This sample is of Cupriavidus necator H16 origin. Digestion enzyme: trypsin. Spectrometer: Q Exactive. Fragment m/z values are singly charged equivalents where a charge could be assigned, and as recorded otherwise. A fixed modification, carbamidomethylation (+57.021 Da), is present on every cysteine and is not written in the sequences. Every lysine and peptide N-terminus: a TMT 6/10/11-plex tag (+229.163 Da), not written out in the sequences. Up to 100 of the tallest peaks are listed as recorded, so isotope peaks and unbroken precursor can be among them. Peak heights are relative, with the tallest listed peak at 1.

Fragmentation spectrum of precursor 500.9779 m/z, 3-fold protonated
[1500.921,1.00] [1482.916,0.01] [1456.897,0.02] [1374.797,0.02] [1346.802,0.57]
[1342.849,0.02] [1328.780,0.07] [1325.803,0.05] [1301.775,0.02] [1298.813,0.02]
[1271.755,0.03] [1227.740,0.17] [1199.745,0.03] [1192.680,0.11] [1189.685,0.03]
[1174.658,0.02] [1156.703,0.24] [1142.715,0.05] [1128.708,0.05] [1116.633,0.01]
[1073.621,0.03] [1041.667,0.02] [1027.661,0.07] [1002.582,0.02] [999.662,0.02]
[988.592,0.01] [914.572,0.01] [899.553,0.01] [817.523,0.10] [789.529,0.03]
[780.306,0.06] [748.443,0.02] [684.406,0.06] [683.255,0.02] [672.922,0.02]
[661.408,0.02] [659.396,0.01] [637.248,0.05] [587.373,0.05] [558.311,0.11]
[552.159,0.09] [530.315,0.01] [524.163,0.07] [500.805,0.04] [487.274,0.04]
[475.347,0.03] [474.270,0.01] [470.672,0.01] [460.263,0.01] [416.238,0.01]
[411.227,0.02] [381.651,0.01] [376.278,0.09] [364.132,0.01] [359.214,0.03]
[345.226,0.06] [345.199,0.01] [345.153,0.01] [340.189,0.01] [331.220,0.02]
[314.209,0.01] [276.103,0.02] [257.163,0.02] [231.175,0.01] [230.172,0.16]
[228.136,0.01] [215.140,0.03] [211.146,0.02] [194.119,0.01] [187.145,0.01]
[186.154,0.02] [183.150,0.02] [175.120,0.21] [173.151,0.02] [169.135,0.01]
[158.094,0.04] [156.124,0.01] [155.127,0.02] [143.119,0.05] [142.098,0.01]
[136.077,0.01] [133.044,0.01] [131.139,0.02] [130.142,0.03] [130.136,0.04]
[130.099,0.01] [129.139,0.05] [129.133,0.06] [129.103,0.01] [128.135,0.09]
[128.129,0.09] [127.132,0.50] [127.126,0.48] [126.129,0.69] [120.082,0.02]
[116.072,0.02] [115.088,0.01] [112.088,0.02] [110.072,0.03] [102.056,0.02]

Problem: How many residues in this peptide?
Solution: 9 residues long.

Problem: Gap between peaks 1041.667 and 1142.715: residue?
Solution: It works out to 101.048, which fits threonine (T) (residue mass 101.048).

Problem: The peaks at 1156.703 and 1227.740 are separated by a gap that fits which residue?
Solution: The gap is 71.037, which matches alanine (A), residue mass 71.037.

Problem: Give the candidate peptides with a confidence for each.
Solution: ETKPLEAVR - 0.99

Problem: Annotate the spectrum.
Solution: 1500.921 is parent, 126.129 is reporter ion, 127.132 is reporter ion, 127.126 is reporter ion, 1156.703 is b6, 175.120 is y1, 1227.740 is b7, 230.172 is tag ion, 817.523 is b3, 128.135 is reporter ion, 128.129 is reporter ion, 1027.661 is b5, 345.226 is y3, 129.133 is reporter ion, 684.406 is y6, 1142.715 is y8, 1128.708 is a6, 129.139 is reporter ion, 130.136 is reporter ion, 158.094 is y1-NH3, 1199.745 is a7, 789.529 is a3, 359.214 is b1, 130.142 is reporter ion, 999.662 is a5, 112.088 is immonium R-NH3, 131.139 is reporter ion, 102.056 is immonium E, 257.163 is y2-NH3, 331.220 is a1, 1041.667 is y7, 411.227 is internal-PLEA, 340.189 is internal-PLE, 460.263 is b2, 914.572 is b4, 474.270 is y4, 231.175 is tag ion isotope